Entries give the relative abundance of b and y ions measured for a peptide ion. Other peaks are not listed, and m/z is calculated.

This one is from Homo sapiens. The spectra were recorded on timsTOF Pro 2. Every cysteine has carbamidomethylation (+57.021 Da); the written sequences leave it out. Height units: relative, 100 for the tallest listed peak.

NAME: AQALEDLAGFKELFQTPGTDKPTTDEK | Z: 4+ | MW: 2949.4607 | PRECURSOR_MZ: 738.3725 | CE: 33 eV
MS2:
200.103  58 <b2>
271.140  28 <b3>
276.155  30 <y2>
384.224  23 <b4>
391.182  4 <y3>
513.267  47 <b5>
593.278  38 <y5>
594.791  100 <y11^2+>
628.294  38 <b6>
645.315  47 <y12^2+>
690.330  37 <y6>
693.867  34 <b13^2+>
709.344  59 <y13^2+>
741.378  20 <b7>
767.401  27 <b14^2+>
782.878  51 <y14^2+>
818.425  4 <y7>
881.954  43 <b16^2+>
903.941  50 <y16^2+>
967.989  39 <y17^2+>
1034.500  41 <y9>
1041.523  42 <y18^2+>
1070.034  39 <y19^2+>
1091.521  21 <y10>
1105.552  35 <y20^2+>
1188.574  31 <y11>
1273.642  11 <b12>

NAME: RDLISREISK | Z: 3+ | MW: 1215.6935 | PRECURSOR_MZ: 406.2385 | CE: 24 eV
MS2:
272.135  40 <b2>
360.206  41 <y6^2+>
371.222  43 <b6^2+>
385.219  52 <b3>
435.743  95 <b7^2+>
492.285  34 <b8^2+>
498.303  22 <b4>
535.801  100 <b9^2+>
585.336  20 <b5>
632.373  15 <y5>
719.405  24 <y6>
870.479  15 <b7>
1060.600  14 <y9>

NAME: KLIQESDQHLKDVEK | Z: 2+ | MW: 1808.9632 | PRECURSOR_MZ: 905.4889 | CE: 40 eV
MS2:
355.270  69 <b3>
490.251  100 <y4>
612.372  76 <b5>
699.404  47 <b6>
814.430  32 <b7>
868.489  53 <y7>
942.489  51 <b8>
1079.548  43 <b9>
1192.632  34 <b10>
1198.606  53 <y10>
1327.649  48 <y11>
1435.754  16 <b12>

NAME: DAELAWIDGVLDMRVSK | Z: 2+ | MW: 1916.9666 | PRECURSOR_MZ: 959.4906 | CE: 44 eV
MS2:
316.114  62 <b3>
429.198  100 <b4>
500.235  57 <b5>
620.355  35 <y5>
686.314  69 <b6>
735.382  38 <y6>
799.398  66 <b7>
848.466  37 <y7>
914.425  26 <b8>
947.534  47 <y8>
971.447  47 <b9>
1004.556  54 <y9>
1070.515  5 <b10>
1119.583  5 <y10>
1232.667  57 <y11>
1298.626  32 <b12>
1418.746  42 <y12>